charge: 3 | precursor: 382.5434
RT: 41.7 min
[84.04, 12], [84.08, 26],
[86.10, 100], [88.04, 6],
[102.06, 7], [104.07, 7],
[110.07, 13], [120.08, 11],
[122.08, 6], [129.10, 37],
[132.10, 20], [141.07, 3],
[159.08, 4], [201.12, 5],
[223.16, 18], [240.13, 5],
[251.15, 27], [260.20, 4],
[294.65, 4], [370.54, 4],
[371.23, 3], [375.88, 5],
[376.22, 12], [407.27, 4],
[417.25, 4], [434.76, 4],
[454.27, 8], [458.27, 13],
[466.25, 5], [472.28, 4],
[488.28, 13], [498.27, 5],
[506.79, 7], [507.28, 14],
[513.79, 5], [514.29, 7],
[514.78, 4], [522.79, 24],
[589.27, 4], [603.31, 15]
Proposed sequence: KELTADAREL (prob. 99%)
PTMs: none | Explained intensity: 46% | Cleavages seen: 5 of 9
Identified fragments:
[84.04, 12] immonium E-H2O, [84.08, 26] immonium K-NH3,
[86.10, 100] immonium L/I, [88.04, 6] immonium D,
[102.06, 7] immonium E, [104.07, 7] ?,
[110.07, 13] ?, [120.08, 11] ?,
[122.08, 6] ?, [129.10, 37] ?,
[132.10, 20] y1, [141.07, 3] ?,
[159.08, 4] ?, [201.12, 5] ?,
[223.16, 18] ?, [240.13, 5] b2-H2O,
[251.15, 27] ?, [260.20, 4] ?,
[294.65, 4] ?, [370.54, 4] ?,
[371.23, 3] b3, [375.88, 5] ?,
[376.22, 12] ?, [407.27, 4] ?,
[417.25, 4] y3, [434.76, 4] ?,
[454.27, 8] b4-H2O, [458.27, 13] ?,
[466.25, 5] ?, [472.28, 4] ?,
[488.28, 13] y4, [498.27, 5] ?,
[506.79, 7] ?, [507.28, 14] ?,
[513.79, 5] ?, [514.29, 7] ?,
[514.78, 4] ?, [522.79, 24] ?,
[589.27, 4] ?, [603.31, 15] y5

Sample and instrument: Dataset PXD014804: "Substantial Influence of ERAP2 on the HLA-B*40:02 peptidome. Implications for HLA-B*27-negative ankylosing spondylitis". The analysed material came from Homo sapiens. The sample: strain: HMy2.C1R transfected with HLA-B*40:02; material: B lymphoblastoid cells; extract: HLA class I-bound peptides (W6/32 immunoaffinity, acid elution). Digestion: none; peptides measured without protease treatment. Spectra from Q Exactive, fragmentation method HCD.